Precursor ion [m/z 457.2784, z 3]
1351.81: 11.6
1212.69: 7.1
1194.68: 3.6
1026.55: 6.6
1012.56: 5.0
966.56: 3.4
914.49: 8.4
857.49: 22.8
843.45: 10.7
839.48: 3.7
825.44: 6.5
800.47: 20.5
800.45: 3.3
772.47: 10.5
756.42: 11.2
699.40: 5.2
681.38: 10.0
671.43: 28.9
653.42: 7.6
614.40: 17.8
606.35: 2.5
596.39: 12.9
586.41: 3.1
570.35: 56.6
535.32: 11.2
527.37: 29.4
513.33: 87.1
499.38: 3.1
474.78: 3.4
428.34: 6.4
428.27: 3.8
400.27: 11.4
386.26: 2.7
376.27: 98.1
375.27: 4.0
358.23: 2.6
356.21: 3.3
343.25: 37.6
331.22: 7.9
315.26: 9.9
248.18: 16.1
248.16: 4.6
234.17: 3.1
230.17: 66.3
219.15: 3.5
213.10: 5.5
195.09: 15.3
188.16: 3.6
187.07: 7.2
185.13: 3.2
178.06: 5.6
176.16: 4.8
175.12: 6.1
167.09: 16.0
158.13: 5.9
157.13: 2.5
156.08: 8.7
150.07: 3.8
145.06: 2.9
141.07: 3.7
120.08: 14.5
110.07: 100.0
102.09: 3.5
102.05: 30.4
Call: [+229.1629]-LIASGEGHK[+229.1629] 99%
PTMs: a TMT 6/10/11-plex tag on the N-terminus and a TMT 6/10/11-plex tag on K9 | Calculated mass: 1368.8131 Da | Error: +0.2 ppm | Explained intensity: 80% | Bonds covered: 8 of 8 | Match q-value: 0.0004 | Neutral mass: 1368.813 Da | Order not shown by the fragments: none
Fragment assignments:
1351.81: 11.6 "none"
1212.69: 7.1 "none"
1194.68: 3.6 "none"
1026.55: 6.6 "none"
1012.56: 5.0 "none"
966.56: 3.4 "none"
914.49: 8.4 "y7"
857.49: 22.8 "b7"
843.45: 10.7 "y6"
839.48: 3.7 "b7-H2O"
825.44: 6.5 "y6-H2O"
800.47: 20.5 "b6"
800.45: 3.3 "none"
772.47: 10.5 "a6"
756.42: 11.2 "y5"
699.40: 5.2 "y4"
681.38: 10.0 "y4-H2O"
671.43: 28.9 "b5"
653.42: 7.6 "b5-H2O"
614.40: 17.8 "b4"
606.35: 2.5 "none"
596.39: 12.9 "b4-H2O"
586.41: 3.1 "a4"
570.35: 56.6 "y3"
535.32: 11.2 "none"
527.37: 29.4 "b3"
513.33: 87.1 "y2"
499.38: 3.1 "a3"
474.78: 3.4 "none"
428.34: 6.4 "a2"
428.27: 3.8 "none"
400.27: 11.4 "none"
386.26: 2.7 "none"
376.27: 98.1 "y1"
375.27: 4.0 "none"
358.23: 2.6 "none"
356.21: 3.3 "none"
343.25: 37.6 "b1"
331.22: 7.9 "none"
315.26: 9.9 "a1"
248.18: 16.1 "none"
248.16: 4.6 "none"
234.17: 3.1 "none"
230.17: 66.3 "intact tag"
219.15: 3.5 "none"
213.10: 5.5 "none"
195.09: 15.3 "internal-GH"
188.16: 3.6 "none"
187.07: 7.2 "internal-GE"
185.13: 3.2 "internal-IA"
178.06: 5.6 "none"
176.16: 4.8 "none"
175.12: 6.1 "none"
167.09: 16.0 "internal-GH-CO"
158.13: 5.9 "none"
157.13: 2.5 "internal-IA-CO"
156.08: 8.7 "none"
150.07: 3.8 "none"
145.06: 2.9 "internal-SG"
141.07: 3.7 "none"
120.08: 14.5 "none"
110.07: 100.0 "immonium H"
102.09: 3.5 "none"
102.05: 30.4 "immonium E"

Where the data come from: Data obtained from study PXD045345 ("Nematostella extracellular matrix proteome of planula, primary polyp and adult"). Organism of origin: Nematostella vectensis. Recorded for this sample: material: decellularized mesoglea (extracellular matrix). Proteolysis: trypsin. Acquisition was done on Q Exactive.